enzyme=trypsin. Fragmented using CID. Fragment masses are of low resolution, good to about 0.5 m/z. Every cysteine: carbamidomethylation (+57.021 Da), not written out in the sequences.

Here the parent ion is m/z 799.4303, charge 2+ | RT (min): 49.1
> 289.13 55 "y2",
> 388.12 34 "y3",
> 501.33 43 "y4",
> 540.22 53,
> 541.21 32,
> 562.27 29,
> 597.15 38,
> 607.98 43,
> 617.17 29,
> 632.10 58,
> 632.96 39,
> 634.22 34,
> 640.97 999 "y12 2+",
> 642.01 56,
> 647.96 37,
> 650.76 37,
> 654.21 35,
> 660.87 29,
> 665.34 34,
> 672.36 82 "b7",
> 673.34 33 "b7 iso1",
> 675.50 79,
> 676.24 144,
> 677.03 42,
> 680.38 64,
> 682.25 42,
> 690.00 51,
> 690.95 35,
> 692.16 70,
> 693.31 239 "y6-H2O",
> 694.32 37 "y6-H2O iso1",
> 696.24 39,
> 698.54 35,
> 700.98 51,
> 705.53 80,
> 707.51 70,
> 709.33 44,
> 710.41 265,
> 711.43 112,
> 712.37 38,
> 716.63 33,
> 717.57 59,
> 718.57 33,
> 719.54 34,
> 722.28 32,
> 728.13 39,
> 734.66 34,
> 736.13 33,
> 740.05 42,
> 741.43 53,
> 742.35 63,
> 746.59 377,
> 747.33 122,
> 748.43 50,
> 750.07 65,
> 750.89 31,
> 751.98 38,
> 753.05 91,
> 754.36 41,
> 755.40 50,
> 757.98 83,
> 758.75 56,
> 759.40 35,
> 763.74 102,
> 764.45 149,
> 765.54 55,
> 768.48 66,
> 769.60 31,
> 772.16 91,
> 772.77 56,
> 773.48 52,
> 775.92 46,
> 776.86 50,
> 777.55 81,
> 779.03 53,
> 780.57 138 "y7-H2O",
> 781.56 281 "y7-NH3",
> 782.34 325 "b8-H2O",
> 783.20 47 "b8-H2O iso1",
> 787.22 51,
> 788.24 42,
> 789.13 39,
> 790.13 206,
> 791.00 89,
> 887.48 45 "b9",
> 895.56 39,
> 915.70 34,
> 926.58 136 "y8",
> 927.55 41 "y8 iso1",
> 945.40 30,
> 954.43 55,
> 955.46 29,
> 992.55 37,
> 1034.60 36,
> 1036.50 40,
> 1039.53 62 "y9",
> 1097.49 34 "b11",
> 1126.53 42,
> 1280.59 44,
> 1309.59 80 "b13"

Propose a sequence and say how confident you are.
STEPGSLQSPILVNR
ID confidence: 99%

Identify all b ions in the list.
b7, b9, b11 and b13.

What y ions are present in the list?
y2, y3, y4, y8, y9 and y12.

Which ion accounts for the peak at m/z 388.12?
The ion at m/z 388.12 is y3, corresponding to the last 3 residues (VNR), charge 1+.